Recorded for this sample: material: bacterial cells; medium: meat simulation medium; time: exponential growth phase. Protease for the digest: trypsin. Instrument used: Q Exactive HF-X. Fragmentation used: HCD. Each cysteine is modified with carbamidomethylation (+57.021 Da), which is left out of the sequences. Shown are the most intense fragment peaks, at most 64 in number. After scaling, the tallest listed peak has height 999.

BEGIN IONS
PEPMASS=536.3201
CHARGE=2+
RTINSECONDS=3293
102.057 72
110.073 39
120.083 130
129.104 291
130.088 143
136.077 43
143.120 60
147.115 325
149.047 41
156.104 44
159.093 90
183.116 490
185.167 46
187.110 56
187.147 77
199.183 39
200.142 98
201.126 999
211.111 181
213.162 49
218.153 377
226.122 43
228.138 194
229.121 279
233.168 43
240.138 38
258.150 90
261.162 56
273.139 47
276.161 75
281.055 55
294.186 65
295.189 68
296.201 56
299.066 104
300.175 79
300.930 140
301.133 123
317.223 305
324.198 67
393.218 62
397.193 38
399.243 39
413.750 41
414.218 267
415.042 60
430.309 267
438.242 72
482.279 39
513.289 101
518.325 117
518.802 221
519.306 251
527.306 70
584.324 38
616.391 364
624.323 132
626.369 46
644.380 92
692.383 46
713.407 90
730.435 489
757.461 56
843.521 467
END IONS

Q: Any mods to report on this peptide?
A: Negative.

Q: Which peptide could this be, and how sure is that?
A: EVLNWLVAK (secure, 99%)

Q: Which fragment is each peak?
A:
102.057 → a1+
129.104 → y1-H2O+
130.088 → y1-NH3+
147.115 → y1+
159.093 → immonium W
185.167 → internal VL-CO
200.142 → y2-H2O+
201.126 → a2+
211.111 → b2-H2O+
213.162 → internal VL
218.153 → y2+
228.138 → internal LN
229.121 → b2+
273.139 → internal NW-CO
300.175 → internal WL
301.133 → internal NW
317.223 → y3+
324.198 → b3-H2O+
399.243 → internal WLV
413.750 → y7-NH3++
414.218 → internal LNW
430.309 → y4+
438.242 → b4-H2O+
513.289 → internal VLNW
527.306 → internal LNWL
616.391 → y5+
624.323 → b5-H2O+
713.407 → y6-NH3+
730.435 → y6+
843.521 → y7+

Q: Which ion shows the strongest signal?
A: mz=201.126; ion=a2+; description=the first 2 residues (EV), charge 1+, minus CO

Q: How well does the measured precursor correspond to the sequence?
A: Against the calculated m/z of 536.3135, the error is +12.3 ppm.